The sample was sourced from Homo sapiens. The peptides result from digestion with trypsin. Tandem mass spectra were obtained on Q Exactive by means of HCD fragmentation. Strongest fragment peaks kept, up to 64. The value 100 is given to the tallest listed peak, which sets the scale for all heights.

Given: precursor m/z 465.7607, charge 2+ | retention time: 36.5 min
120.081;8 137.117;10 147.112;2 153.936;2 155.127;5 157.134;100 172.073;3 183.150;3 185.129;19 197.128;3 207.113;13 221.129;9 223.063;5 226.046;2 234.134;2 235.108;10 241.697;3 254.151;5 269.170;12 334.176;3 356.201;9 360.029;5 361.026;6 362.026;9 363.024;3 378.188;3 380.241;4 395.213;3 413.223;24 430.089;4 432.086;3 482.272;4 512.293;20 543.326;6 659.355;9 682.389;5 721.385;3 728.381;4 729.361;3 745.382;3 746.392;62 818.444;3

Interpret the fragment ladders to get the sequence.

Converting the precursor at m/z 465.7607 (2+) to neutral mass gives 929.507 Da.

Series: y; read from: C-terminus; start: water plus a proton (19.018):
y1 155.127: +136.109 = K(+8.01)
y2 269.170: +114.043 = N
y3 356.201: +87.031 = S
y4 413.223: +57.022 = G
y5 512.293: +99.070 = V
y6 659.355: +147.062 = F
y7 746.392: +87.037 = S
Going from the last y ion to the whole peptide (MH+): 184.12 = a gap, perhaps A + L/I

Partial sequence: <gap 184.12>SFVGSNK(+8.01).

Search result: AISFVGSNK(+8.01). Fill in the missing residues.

184.12 = AI (calculated 184.121)
Calculated mass 929.506 Da; observed 929.507 Da.

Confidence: confident, 99%
Peak annotations: y1 at 155.127, y2 at 269.170, y3 at 356.201, y4 at 413.223, y4++ at 207.113, y5 at 512.293, y6 at 659.355, y7 at 746.392, b2 at 185.129, y1-H2O at 137.117, y4-H2O at 395.213, y7-H2O at 728.381, y7-NH3 at 729.361, b3-H2O at 254.151, a2 at 157.134, int(SF) at 235.108, int(SFV) at 334.176, immonium F at 120.081